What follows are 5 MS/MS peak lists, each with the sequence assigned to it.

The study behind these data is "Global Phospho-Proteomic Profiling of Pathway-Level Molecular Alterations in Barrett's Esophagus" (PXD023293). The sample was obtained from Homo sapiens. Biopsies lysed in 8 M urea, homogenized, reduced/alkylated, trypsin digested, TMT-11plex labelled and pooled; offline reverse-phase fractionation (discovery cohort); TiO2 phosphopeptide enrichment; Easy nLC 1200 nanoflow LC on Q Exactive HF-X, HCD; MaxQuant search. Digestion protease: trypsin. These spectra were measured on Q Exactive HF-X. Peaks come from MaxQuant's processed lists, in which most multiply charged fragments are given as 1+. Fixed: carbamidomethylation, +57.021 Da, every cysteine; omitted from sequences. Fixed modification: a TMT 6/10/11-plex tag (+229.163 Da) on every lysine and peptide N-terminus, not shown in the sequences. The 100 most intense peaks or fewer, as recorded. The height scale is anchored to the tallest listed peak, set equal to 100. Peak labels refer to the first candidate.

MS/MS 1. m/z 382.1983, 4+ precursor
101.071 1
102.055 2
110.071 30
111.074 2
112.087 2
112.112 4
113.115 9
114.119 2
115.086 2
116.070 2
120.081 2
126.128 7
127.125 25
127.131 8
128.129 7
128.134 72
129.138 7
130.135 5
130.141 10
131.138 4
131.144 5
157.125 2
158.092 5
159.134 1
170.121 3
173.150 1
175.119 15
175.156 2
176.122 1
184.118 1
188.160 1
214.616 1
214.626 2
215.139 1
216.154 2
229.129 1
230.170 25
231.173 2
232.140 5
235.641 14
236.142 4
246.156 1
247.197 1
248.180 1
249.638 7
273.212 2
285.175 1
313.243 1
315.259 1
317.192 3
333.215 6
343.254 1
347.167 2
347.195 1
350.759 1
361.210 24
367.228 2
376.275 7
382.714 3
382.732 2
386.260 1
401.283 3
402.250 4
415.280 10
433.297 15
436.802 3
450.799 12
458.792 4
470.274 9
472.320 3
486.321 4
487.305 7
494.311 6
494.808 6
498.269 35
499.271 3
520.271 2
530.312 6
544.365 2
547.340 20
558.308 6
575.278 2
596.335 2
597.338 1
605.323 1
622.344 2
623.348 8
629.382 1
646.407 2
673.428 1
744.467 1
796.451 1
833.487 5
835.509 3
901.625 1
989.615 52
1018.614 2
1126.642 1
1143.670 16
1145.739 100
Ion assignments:
175.119 → y1 +R
232.140 → y2 +G
347.167 → y3 +D
575.278 → y5 +EV
367.228 → b1 +H
184.118 → b1++
596.335 → b3 +QT
158.092 → y1-NH3
214.616 → y4-H2O++
101.071 → immonium Q
102.055 → immonium E
110.071 → immonium H
112.087 → immonium R-NH3
120.081 → immonium F
230.170 → tag ion
126.128 → reporter
127.125 → reporter
127.131 → reporter
128.129 → reporter
128.134 → reporter
129.138 → reporter
130.135 → reporter
130.141 → reporter
131.138 → reporter
131.144 → reporter
111.074 → immonium H M+1
176.122 → y1 M+1
231.173 → tag ion M+1
597.338 → b3 M+1
Sequence: HQTFAHEVDGR, probability 0.90

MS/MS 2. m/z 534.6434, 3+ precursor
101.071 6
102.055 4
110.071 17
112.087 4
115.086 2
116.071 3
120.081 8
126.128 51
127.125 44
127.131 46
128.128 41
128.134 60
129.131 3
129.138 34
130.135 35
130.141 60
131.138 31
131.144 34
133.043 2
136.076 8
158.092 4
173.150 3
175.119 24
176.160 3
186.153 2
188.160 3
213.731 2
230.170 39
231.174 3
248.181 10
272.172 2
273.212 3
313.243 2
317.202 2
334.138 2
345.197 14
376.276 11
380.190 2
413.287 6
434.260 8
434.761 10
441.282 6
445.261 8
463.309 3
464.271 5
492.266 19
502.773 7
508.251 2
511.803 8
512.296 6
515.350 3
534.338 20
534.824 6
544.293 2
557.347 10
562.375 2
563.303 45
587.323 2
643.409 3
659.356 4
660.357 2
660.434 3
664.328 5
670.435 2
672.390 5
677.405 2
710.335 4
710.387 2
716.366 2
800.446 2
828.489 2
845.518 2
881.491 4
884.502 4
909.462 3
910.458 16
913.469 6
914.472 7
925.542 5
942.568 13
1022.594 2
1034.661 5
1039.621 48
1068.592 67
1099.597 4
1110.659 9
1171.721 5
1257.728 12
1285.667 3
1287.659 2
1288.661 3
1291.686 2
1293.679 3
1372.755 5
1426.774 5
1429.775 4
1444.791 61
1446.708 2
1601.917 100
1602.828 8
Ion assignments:
175.119 → y1 +R
660.434 → y3 +QK
845.518 → y5 +GQ
942.568 → y6 +P
1039.621 → y7 +P
1110.659 → y8 +A
1257.728 → y9 +F
345.197 → b1 +D
492.266 → b2 +F
563.303 → b3 +A
158.092 → y1-NH3
515.350 → y2-NH3
643.409 → y3-NH3
828.489 → y5-NH3
925.542 → y6-NH3
1022.594 → y7-NH3
511.803 → y7-NH3++
317.202 → a1
464.271 → a2
1601.917 → p
380.190 → internal PPGQ
508.251 → internal PPGQQ
101.071 → immonium Q
112.087 → immonium R-NH3
120.081 → immonium F
230.170 → tag ion
126.128 → reporter
127.125 → reporter
127.131 → reporter
128.128 → reporter
128.134 → reporter
129.131 → reporter
129.138 → reporter
130.135 → reporter
130.141 → reporter
131.138 → reporter
131.144 → reporter
231.174 → tag ion M+1
Sequence: DFAPPGQQKR, probability 0.99

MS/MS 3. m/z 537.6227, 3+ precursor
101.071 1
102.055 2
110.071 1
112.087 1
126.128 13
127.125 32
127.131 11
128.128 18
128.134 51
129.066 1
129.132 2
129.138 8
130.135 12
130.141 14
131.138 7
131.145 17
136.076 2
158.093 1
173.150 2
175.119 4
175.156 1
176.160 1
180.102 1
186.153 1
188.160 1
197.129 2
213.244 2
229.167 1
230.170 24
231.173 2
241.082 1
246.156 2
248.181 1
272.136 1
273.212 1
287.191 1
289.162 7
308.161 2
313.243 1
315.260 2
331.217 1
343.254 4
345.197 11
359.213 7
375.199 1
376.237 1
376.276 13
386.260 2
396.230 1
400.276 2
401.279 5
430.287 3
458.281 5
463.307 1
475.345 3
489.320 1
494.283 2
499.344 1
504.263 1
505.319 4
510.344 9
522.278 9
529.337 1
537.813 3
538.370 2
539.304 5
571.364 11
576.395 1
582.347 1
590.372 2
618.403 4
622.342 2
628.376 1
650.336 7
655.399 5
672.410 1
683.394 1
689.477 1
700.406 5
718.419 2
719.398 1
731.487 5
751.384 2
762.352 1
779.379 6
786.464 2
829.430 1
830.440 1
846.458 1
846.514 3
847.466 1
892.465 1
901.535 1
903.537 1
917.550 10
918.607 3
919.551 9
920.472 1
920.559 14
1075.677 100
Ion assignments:
376.276 → y1 +K
246.156 → y2++ +D
622.342 → y3 +M
751.384 → y4 +E
359.213 → b1 +E
458.281 → b2 +V
331.217 → a1
430.287 → a2
102.055 → immonium E
230.170 → tag ion
126.128 → reporter
127.125 → reporter
127.131 → reporter
128.128 → reporter
128.134 → reporter
129.132 → reporter
129.138 → reporter
130.135 → reporter
130.141 → reporter
131.138 → reporter
131.145 → reporter
231.173 → tag ion M+1
Sequence: EVSLMAEMDK, probability 0.90

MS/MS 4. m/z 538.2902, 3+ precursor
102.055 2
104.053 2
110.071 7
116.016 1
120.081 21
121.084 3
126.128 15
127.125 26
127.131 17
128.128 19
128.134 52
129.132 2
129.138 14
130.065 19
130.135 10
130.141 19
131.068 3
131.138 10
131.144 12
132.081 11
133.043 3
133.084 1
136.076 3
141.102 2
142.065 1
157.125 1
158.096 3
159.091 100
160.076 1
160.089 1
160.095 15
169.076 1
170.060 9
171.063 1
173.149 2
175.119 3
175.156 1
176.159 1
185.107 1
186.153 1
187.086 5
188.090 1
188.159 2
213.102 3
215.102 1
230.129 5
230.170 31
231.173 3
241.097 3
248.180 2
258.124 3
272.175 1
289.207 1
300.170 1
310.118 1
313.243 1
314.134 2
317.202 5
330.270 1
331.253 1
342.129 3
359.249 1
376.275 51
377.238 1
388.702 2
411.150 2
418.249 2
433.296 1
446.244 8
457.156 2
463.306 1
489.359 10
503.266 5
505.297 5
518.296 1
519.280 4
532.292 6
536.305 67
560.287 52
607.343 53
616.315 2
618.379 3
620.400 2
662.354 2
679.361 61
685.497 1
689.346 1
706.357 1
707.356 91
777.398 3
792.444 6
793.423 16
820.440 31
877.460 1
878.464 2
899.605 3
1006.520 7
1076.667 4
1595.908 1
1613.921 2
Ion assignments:
376.275 → y1 +K
536.305 → y2 +C
607.343 → y3 +A
793.423 → y4 +W
317.202 → b1 +S
446.244 → b2 +E
503.266 → b3 +G
560.287 → b4 +G
707.356 → b5 +F
820.440 → b6 +I
1006.520 → b7 +W
359.249 → y1-NH3
518.296 → y2-H2O
519.280 → y2-NH3
388.702 → y4-NH3++
689.346 → b5-H2O
289.207 → a1
418.249 → a2
532.292 → a4
679.361 → a5
792.444 → a6
230.129 → internal WA-CO
258.124 → internal WA
272.175 → internal IW-CO
300.170 → internal IW
102.055 → immonium E
120.081 → immonium F
133.043 → immonium C(cam)
159.091 → immonium W
230.170 → tag ion
126.128 → reporter
127.125 → reporter
127.131 → reporter
128.128 → reporter
128.134 → reporter
129.132 → reporter
129.138 → reporter
130.135 → reporter
130.141 → reporter
131.138 → reporter
131.144 → reporter
121.084 → immonium F M+1
160.095 → immonium W M+1
231.173 → tag ion M+1
Sequence: SEGGFIWACK, probability 0.99

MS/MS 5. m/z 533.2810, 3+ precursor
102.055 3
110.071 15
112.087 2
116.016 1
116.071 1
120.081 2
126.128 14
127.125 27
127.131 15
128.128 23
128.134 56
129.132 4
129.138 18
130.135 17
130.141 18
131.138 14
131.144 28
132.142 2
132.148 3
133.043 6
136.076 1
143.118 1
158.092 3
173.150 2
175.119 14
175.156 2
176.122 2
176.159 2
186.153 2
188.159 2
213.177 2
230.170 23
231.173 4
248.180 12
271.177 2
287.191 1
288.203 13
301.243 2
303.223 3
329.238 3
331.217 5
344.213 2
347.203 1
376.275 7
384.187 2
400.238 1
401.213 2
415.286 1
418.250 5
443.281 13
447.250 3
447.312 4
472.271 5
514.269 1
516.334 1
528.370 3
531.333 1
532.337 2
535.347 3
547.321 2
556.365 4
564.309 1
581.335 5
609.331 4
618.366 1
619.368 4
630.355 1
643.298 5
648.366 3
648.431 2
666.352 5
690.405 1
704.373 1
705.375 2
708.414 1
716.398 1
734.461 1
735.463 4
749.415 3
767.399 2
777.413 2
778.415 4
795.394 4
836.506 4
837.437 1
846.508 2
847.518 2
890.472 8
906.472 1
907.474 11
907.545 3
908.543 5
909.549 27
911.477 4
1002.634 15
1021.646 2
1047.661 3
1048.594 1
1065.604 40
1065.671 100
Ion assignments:
175.119 → y1 +R
401.213 → y3 +PE
704.373 → y6 +GFV
344.213 → b1 +N
472.271 → b2 +Q
609.331 → b3 +H
666.352 → b4 +G
795.394 → b5 +E
158.092 → y1-NH3
384.187 → y3-NH3
581.335 → a3
767.399 → a5
102.055 → immonium E
110.071 → immonium H
112.087 → immonium R-NH3
120.081 → immonium F
230.170 → tag ion
126.128 → reporter
127.125 → reporter
127.131 → reporter
128.128 → reporter
128.134 → reporter
129.132 → reporter
129.138 → reporter
130.135 → reporter
130.141 → reporter
131.138 → reporter
131.144 → reporter
132.142 → reporter M+1
132.148 → reporter M+1
176.122 → y1 M+1
231.173 → tag ion M+1
Sequence: NQHGEVGFVPER, probability 0.90